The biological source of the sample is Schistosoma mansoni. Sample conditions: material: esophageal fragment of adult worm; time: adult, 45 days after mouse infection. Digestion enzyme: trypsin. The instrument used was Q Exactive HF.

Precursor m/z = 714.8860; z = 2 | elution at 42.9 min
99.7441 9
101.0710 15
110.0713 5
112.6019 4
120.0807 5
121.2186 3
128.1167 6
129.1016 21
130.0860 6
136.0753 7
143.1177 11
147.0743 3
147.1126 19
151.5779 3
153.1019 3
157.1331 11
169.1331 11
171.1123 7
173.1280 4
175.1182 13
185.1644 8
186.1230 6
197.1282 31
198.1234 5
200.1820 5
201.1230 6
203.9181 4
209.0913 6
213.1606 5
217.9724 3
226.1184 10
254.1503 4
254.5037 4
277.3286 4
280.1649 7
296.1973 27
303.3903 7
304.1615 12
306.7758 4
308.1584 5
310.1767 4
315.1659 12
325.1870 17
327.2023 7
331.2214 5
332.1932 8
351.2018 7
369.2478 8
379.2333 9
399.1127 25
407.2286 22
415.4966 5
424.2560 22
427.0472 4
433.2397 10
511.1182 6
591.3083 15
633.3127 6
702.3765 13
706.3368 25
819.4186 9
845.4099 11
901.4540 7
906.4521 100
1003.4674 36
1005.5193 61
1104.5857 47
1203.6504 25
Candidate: (cam)-APVVVSIDSATQGK
Probability: 0.55
Ions assigned:
y1	147.1126
y3	332.1932
y4	433.2397
y6	591.3083
y7	706.3368
y8	819.4186
y9	906.4521
y10	1005.5193
y11	1104.5857
y12	1203.6504
b2	226.1184
b3	325.1870
b4	424.2560
y1-H2O	129.1016
y1-NH3	130.0860
y2-H2O	186.1230
y3-NH3	315.1659
a1	101.0710
a2	198.1234
int(PV-CO)	169.1331
int(SI-CO)	173.1280
int(PV)	197.1282
int(SI)	201.1230
int(PVV)	296.1973